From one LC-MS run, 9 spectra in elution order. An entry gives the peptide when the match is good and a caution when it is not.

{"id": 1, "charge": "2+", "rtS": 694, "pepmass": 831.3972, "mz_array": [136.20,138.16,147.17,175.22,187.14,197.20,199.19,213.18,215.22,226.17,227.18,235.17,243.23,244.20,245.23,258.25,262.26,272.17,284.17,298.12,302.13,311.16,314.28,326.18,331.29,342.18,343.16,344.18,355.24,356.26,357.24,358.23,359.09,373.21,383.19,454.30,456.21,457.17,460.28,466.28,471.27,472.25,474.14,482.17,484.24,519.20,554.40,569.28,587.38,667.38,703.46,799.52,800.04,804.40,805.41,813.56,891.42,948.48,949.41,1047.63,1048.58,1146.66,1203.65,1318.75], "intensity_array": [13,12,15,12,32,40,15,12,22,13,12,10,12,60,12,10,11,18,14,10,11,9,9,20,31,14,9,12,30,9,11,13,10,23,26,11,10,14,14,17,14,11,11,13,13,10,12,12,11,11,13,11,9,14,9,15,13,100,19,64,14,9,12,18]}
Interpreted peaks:
| m/z | ion |
|---|---|
| 147.17 | y1 |
| 244.20 | y2 |
| 331.29 | y3 |
| 460.28 | y4 |
| 703.46 | y7 |
| 804.40 | y8 |
| 891.42 | y9 |
| 948.48 | y10 |
| 1047.63 | y11 |
| 1146.66 | y12 |
| 1203.65 | y13 |
| 1318.75 | y14 |
| 215.22 | b2 |
| 344.18 | b3 |
| 226.17 | y2-H2O |
| 197.20 | b2-H2O |
| 326.18 | b3-H2O |
| 187.14 | a2 |
| 587.38 | a6 |
| 805.41 | y8 isotope |
| 949.41 | y10 isotope |
| 1048.58 | y11 isotope |
Peptide: ITEN[Deamidated]GVVGSTGGEESPK
Match confidence: 90%
Alternative assignments: n/a
Share of listed intensity explained: 51%
Measured neutral mass: 1660.780 Da
Order not shown by the fragments: I1-T2, G11-E13

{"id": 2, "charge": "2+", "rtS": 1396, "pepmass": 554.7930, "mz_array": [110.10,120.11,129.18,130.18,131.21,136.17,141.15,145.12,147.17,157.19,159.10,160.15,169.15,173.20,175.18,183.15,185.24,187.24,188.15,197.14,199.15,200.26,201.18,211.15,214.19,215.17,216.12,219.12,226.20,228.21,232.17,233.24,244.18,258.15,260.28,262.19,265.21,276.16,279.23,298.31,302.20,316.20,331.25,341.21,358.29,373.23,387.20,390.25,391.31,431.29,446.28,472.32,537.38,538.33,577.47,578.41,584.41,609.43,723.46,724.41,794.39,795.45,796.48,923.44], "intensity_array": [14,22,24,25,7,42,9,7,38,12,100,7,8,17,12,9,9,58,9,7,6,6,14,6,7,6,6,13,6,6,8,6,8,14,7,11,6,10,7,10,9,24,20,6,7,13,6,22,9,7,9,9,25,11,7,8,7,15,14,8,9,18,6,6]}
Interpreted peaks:
| m/z | ion |
|---|---|
| 260.28 | y2 |
| 373.23 | y3 |
| 577.47 | y5 |
| 175.18 | b2 |
| 232.17 | b3 |
| 129.18 | y1-H2O |
| 130.18 | y1-NH3 |
| 157.19 | b2-H2O |
| 214.19 | b3-H2O |
| 147.17 | y1 or a2 |
| 110.10 | imm H |
| 120.11 | imm F |
| 136.17 | imm Y |
Peptide: SSGYHFGLIK
Match confidence: 99%
Alternative assignments: n/a
Share of listed intensity explained: 26%
Measured neutral mass: 1107.571 Da
Order not shown by the fragments: Y4-H5, F6-G7, I9-K10

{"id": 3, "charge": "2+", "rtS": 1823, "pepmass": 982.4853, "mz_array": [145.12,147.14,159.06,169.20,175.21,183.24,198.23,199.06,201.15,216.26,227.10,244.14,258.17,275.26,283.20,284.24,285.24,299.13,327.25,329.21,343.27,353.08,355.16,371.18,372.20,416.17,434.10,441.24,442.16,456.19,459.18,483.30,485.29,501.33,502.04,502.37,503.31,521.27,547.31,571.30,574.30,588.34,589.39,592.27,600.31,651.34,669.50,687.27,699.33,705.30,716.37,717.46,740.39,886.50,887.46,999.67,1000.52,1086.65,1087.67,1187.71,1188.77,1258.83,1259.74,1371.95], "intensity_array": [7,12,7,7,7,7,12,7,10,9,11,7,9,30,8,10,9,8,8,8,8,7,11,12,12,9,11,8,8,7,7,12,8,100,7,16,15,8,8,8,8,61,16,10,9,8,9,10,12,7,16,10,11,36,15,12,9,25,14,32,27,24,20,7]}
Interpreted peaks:
| m/z | ion |
|---|---|
| 147.14 | y1 |
| 275.26 | y3 |
| 501.33 | y5 |
| 588.34 | y6 |
| 716.37 | y7 |
| 886.50 | y9 |
| 999.67 | y10 |
| 1086.65 | y11 |
| 1187.71 | y12 |
| 1258.83 | y13 |
| 1371.95 | y14 |
| 159.06 | b2 |
| 216.26 | b3 |
| 592.27 | b7 |
| 705.30 | b8 |
| 201.15 | y2-NH3 |
| 258.17 | y3-NH3 |
| 483.30 | y5-H2O |
| 571.30 | y6-NH3 |
| 699.33 | y7-NH3 |
| 198.23 | b3-H2O |
| 372.20 | b5-H2O |
| 459.18 | b6-H2O |
| 574.30 | b7-H2O |
| 687.27 | b8-H2O |
| 589.39 | y6 isotope |
| 717.46 | y7 isotope |
| 887.46 | y9 isotope |
| 1000.52 | y10 isotope |
| 1087.67 | y11 isotope |
| 1188.77 | y12 isotope |
| 1259.74 | y13 isotope |
Peptide: ASGSSSDLATSLGLQSPEGAK via the M+1 peak
Match confidence: 99%
Alternative assignments: n/a
Share of listed intensity explained: 68%
Measured neutral mass: 1962.956 Da (M+1 peak)
Order not shown by the fragments: A1-S2, S4-D7, G13-L14, P17-E18, G19-A20

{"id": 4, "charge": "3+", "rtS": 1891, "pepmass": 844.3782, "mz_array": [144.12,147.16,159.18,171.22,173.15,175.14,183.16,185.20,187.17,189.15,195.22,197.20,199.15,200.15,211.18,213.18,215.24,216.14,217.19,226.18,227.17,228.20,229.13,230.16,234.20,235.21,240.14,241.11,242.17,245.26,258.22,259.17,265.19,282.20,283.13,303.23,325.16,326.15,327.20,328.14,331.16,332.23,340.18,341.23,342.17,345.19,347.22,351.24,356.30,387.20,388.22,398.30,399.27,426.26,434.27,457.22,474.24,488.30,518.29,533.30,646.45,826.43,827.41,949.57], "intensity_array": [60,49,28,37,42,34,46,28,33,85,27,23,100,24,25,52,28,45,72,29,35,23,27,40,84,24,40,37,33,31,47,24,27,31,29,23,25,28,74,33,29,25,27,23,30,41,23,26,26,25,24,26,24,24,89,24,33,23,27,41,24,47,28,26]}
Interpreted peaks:
| m/z | ion |
|---|---|
| 147.16 | y1 |
| 234.20 | y2 |
| 347.22 | y3 |
| 434.27 | y4 |
| 533.30 | y5 |
| 646.45 | y6 |
| 949.57 | y9 |
| 217.19 | b2 |
| 345.19 | b3 |
| 474.24 | b4 |
| 199.15 | b2-H2O |
| 327.20 | b3-H2O |
| 457.22 | b4-NH3 |
| 189.15 | a2 |
Peptide: DTQESDEM[Oxidation]HIDYTSSELVSISK via the M+1 peak
Match confidence: 99%
Alternative assignments: n/a
Share of listed intensity explained: 33%
Measured neutral mass: 2530.113 Da (M+1 peak)
Order not shown by the fragments: D1-T2, S5-T13, S14-E16

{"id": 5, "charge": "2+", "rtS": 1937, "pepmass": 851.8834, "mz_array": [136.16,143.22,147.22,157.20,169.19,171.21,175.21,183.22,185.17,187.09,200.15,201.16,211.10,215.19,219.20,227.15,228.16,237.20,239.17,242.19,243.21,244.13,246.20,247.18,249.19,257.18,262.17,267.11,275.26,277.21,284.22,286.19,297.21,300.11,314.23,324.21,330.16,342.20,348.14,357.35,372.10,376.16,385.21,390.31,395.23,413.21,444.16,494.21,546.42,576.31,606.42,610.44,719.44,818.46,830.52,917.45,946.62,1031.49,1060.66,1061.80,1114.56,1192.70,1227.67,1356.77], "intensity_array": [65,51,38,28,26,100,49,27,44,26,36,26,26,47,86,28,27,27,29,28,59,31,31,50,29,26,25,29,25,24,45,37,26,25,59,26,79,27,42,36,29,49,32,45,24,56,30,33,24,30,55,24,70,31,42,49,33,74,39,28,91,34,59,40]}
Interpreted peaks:
| m/z | ion |
|---|---|
| 175.21 | y1 |
| 390.31 | y3 |
| 606.42 | y5 |
| 719.44 | y6 |
| 818.46 | y7 |
| 946.62 | y8 |
| 1060.66 | y9 |
| 247.18 | b2 |
| 348.14 | b3 |
| 157.20 | y1-H2O |
| 330.16 | b3-H2O |
| 219.20 | a2 |
| 136.16 | imm Y |
| 1061.80 | y9 isotope |
Peptide: DMTYMNQVISESQR via the M+1 peak
Match confidence: 99%
Alternative assignments: n/a
Share of listed intensity explained: 27%
Measured neutral mass: 1701.752 Da (M+1 peak)
Order not shown by the fragments: D1-M2, Y4-M5, S10-E11, S12-Q13

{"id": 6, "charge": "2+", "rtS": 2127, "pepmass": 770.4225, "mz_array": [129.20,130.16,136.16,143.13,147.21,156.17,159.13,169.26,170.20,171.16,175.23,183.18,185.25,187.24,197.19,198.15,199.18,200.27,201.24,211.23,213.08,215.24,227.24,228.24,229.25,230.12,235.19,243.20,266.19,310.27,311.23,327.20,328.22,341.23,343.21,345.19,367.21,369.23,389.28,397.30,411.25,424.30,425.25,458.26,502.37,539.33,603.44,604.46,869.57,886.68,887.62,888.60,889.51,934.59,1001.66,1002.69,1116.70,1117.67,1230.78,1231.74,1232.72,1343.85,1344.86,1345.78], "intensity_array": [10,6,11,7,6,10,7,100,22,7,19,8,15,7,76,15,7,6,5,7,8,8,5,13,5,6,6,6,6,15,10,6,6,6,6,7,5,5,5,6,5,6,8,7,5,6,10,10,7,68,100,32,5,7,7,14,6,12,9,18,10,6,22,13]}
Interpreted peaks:
| m/z | ion |
|---|---|
| 175.23 | y1 |
| 389.28 | y3 |
| 502.37 | y4 |
| 603.44 | y5 |
| 886.68 | y8 |
| 1001.66 | y9 |
| 1116.70 | y10 |
| 1230.78 | y11 |
| 1343.85 | y12 |
| 197.19 | b2 |
| 310.27 | b3 |
| 424.30 | b4 |
| 539.33 | b5 |
| 869.57 | y8-NH3 |
| 169.26 | a2 |
Peptide: PVLNDDPSVTLTIR
Match confidence: 99%
Alternative assignments: n/a
Share of listed intensity explained: 39%
Measured neutral mass: 1538.830 Da
Order not shown by the fragments: P1-V2, P7-V9, T12-I13

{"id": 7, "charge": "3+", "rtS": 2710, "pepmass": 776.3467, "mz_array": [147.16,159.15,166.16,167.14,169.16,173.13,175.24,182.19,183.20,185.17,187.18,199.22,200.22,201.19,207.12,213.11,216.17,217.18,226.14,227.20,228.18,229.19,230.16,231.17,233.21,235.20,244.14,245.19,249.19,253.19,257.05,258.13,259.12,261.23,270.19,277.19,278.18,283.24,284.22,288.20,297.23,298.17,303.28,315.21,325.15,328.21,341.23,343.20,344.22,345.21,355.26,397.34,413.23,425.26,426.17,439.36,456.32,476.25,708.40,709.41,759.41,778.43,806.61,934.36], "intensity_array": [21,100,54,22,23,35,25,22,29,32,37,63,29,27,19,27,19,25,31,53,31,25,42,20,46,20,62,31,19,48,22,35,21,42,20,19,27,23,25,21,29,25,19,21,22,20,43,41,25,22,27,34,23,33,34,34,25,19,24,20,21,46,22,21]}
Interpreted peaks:
| m/z | ion |
|---|---|
| 166.16 | y1 |
| 253.19 | y2 |
| 175.24 | b2 |
| 288.20 | b3 |
| 425.26 | b4 |
| 213.11 | b4++ |
| 708.40 | b7 |
| 934.36 | b9 |
| 235.20 | y2-H2O |
| 270.19 | b3-H2O |
| 147.16 | a2 |
Peptide: SSLHPDAPEFTPENYNFQSF
Match confidence: 75%
Alternative assignments: n/a
Measured neutral mass: 2326.018 Da

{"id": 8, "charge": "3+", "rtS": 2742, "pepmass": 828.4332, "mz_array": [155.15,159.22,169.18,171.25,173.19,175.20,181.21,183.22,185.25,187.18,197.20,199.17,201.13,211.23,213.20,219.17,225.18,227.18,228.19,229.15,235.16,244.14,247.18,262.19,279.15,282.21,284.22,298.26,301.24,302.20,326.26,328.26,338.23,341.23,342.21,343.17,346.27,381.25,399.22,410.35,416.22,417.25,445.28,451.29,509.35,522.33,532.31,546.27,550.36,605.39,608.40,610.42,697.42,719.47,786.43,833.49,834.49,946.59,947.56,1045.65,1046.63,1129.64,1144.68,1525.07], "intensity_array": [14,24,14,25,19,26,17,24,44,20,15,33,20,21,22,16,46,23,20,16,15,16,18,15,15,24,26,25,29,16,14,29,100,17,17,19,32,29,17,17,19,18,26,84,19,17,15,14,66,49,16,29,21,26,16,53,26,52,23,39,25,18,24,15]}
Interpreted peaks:
| m/z | ion |
|---|---|
| 175.20 | y1 |
| 338.23 | y2 |
| 451.29 | y3 |
| 605.39 | y5 |
| 719.47 | y6 |
| 833.49 | y7 |
| 946.59 | y8 |
| 1045.65 | y9 |
| 1144.68 | y10 |
| 1525.07 | y14 |
| 173.19 | b2 |
| 416.22 | b8++ |
| 155.15 | b2-H2O |
| 284.22 | b3-H2O |
| 399.22 | b4-H2O |
| 834.49 | y7 isotope |
| 947.56 | y8 isotope |
| 1046.63 | y9 isotope |
Peptide: N[Deamidated]GEDSNNVKPLAVVVLNNPGIYR
Match confidence: 90%
Alternative assignments: n/a
Share of listed intensity explained: 38%
Measured neutral mass: 2482.278 Da
Order not shown by the fragments: N1-G2, E3-V8, P10-V13, P19-G20

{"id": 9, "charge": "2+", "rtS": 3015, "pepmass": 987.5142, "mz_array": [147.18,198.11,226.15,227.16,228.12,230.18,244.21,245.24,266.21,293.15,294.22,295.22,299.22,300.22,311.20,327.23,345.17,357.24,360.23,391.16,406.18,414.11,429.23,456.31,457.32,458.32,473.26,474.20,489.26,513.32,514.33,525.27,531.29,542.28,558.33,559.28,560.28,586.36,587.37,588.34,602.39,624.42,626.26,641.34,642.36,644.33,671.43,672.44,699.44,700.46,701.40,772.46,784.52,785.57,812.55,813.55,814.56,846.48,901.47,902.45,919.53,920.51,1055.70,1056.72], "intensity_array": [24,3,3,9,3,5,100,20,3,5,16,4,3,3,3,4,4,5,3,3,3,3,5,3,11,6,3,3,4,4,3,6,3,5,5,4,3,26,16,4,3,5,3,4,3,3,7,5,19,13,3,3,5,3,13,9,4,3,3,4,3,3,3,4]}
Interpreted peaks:
| m/z | ion |
|---|---|
| 147.18 | y1 |
| 357.24 | y3 |
| 1055.70 | y9 |
| 345.17 | b3 |
| 473.26 | b4 |
| 772.46 | b7 |
| 919.53 | b8 |
| 327.23 | b3-H2O |
| 456.31 | b4-NH3 |
| 542.28 | b5-H2O |
| 641.34 | b6-H2O |
| 901.47 | b8-H2O |
| 902.45 | b8-NH3 |
| 227.16 | b2-NH3 or y2-NH3 |
| 244.21 | y2 or b2 |
Peptide: QDTQSVIFPPVYEILPQ
Match confidence: 99%
Alternative assignments: n/a
Share of listed intensity explained: 38%
Measured neutral mass: 1973.014 Da
Order not shown by the fragments: Q1-T3, S5-I7, P9-I14, L15-P16

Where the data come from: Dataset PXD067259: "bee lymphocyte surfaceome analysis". The sample analysed here came from Apis mellifera. Digestion enzyme: trypsin. Measured on Orbitrap Exploris 240 (HCD). Fragment m/z values are accurate only to about 0.5.